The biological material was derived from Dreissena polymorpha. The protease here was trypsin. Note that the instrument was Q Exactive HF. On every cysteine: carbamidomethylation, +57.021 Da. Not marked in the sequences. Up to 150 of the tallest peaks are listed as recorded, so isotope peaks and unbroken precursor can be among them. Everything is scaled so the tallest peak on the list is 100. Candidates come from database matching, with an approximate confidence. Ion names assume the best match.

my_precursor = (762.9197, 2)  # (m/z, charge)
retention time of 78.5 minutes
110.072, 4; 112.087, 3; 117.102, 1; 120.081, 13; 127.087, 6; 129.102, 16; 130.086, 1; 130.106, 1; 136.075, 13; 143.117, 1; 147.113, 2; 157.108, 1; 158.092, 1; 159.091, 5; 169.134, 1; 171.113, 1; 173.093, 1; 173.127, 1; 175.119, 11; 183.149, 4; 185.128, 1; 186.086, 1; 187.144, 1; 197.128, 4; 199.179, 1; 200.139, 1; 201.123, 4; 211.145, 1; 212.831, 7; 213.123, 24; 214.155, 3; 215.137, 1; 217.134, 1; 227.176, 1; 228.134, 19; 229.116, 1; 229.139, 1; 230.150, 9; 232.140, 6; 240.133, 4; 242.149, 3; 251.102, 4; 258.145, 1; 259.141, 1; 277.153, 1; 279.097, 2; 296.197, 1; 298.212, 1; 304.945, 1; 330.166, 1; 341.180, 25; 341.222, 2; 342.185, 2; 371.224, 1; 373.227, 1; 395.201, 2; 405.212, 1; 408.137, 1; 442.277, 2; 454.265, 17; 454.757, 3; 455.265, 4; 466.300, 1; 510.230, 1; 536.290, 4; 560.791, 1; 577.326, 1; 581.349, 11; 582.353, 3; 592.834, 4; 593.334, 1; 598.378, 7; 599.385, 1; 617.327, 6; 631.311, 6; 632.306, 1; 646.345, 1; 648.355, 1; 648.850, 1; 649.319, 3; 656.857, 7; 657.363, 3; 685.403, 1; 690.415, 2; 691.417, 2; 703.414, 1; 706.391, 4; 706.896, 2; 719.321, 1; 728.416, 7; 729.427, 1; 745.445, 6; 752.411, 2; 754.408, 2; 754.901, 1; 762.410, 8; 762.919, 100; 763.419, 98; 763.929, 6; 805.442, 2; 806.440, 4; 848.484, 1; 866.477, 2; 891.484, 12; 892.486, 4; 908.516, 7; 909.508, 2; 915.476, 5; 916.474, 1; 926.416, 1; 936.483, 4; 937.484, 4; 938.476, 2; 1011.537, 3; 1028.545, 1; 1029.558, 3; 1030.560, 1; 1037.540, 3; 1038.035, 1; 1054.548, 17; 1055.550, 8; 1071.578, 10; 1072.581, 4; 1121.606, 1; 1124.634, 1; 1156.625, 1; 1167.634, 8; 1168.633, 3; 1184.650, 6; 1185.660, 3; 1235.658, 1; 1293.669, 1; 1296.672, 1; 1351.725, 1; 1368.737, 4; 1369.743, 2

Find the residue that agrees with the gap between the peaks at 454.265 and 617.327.
A difference of 163.062 is observed; it matches tyrosine (Y), residue mass 163.063.

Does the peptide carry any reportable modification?
Yes, this peptide has acetylation on the N-terminus.

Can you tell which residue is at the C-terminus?
R = arginine.

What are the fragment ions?
y1 = 175.12 | y2 = 232.14 | y5 = 598.38 | y6 = 745.45 | y6²⁺ = 373.23 | y7 = 908.52 | y7²⁺ = 454.76 | y8 = 1071.58 | y8²⁺ = 536.29 | y9 = 1184.65 | y9²⁺ = 592.83 | y10²⁺ = 656.86 | y11²⁺ = 706.39 | b2 = 213.12 | b3 = 341.18 | b4 = 454.27 | b5 = 617.33 | y1-H2O = 157.11 | y1-NH3 = 158.09 | y5-NH3 = 581.35 | y6-NH3 = 728.42 | y7-NH3 = 891.48 | y8-NH3 = 1054.55 | y9-NH3 = 1167.63 | y10-NH3²⁺ = 648.36 | a2 = 185.13 | prec-NH3²⁺ = 754.41 | prec²⁺ = 762.92 | internal VQ-CO = 200.14 | internal QL-CO = 214.16 | internal VQ = 228.13 | internal QL = 242.15 | internal LY = 277.15 | internal QLY = 405.21 | immonium R-NH3 = 112.09 | immonium F = 120.08 | immonium Y = 136.08 | internal VQ iso1 = 229.14 | b3 iso1 = 342.19 | b4 iso1 = 455.27 | y5-NH3 iso1 = 582.35 | y9²⁺ iso1 = 593.33 | y5 iso1 = 599.39 | y10²⁺ iso1 = 657.36 | y11²⁺ iso1 = 706.90 | prec²⁺ iso1 = 763.42 | y7-NH3 iso1 = 892.49 | y8-NH3 iso1 = 1055.55 | y8 iso1 = 1072.58 | y9-NH3 iso1 = 1168.63 | y9 iso1 = 1185.66

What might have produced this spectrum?
(ac)-AVQLYYFPIRGR
Probability correct: 0.99
Probably mixed in: IPPLRNDIEANIMDLSTITR, charge 3, m/z 761.41; its peaks: b2 = 211.15 | y5 = 577.33 | y6 = 690.42 | y7 = 805.44 | y8 = 936.48